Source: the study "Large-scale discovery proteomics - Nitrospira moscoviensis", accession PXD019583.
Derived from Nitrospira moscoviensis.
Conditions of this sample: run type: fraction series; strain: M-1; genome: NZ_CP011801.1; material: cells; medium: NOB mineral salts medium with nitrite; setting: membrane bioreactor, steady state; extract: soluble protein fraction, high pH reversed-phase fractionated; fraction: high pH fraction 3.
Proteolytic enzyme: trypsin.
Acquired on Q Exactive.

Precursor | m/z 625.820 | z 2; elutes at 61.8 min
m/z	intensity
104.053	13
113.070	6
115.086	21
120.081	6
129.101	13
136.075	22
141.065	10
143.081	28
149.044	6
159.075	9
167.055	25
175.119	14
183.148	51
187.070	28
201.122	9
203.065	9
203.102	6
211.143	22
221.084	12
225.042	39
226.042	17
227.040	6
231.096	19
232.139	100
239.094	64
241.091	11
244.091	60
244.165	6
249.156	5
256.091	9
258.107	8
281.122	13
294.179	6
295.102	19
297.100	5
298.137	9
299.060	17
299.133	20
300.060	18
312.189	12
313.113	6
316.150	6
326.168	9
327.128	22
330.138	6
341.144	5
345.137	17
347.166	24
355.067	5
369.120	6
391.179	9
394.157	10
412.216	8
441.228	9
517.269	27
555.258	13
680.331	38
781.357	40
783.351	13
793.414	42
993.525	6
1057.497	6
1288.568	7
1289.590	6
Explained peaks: y1 (175.119) | y2 (232.139) | y3 (347.166) | y5 (517.269) | y6 (680.331) | y7 (793.414) | y9 (993.525) | b2 (143.081) | b3 (258.107) | b4 (345.137) | y3-17 (330.138) | b4-18 (327.128) | a2 (115.086) | DSI-18 internal (298.137) | DSI internal (316.150) | imm Y (136.075)
Putative peptide: AADSILYGLN[Deamidated]GR
Match confidence: 99%
Mods: deamidation on N10 | Calculated mass: 1249.6303 Da | Explained intensity: 35% | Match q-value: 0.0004 | From protein: Uncharacterized protein (NITMOv2_3176, A0A0K2GF38) | Residues the ladder does not order: G8-L9